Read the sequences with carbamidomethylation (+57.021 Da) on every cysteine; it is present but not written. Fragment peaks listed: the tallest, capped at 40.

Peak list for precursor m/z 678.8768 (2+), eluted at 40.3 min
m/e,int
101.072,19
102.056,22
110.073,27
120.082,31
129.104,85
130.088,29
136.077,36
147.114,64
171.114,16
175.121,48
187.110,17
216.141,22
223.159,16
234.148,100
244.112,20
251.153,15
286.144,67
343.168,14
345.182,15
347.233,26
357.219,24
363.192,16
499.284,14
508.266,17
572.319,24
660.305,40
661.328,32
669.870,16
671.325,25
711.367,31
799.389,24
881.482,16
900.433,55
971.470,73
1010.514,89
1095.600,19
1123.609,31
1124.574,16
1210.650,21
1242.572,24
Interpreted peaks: y2 234.148, b9 1010.514, y1-H2O 129.104, internal DLG 286.144, y1 147.114, b6 711.367, b10 1123.609, y1-NH3 130.088, y3 347.233, y2-H2O 216.141, Imm-E 102.056, b11 1210.650, b2 244.112, precursor-H2O 2+ 669.870, b8 881.482, b4 499.284
Proposed sequence: GWVRPDLGELSK
Estimated confidence: 99%
Other candidates: none
PTMs: none | Monoisotopic mass: 1355.7197 Da | Bonds covered: 7 of 11 | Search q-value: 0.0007 | Protein: NADH dehydrogenase [ubiquinone] 1 alpha subcomplex subunit 8 (NDUFA8, P51970) | Precursor neutral mass: 1355.739 Da | Cleavage: one end was not made by the enzyme

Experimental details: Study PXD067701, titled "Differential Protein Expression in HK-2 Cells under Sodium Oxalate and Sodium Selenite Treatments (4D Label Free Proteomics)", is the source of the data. Taxon: Homo sapiens. Sample conditions: strain: HK-2; material: cells. Protease for the digest: trypsin. The mass spectrometer used was Q Exactive, with HCD as the fragmentation method.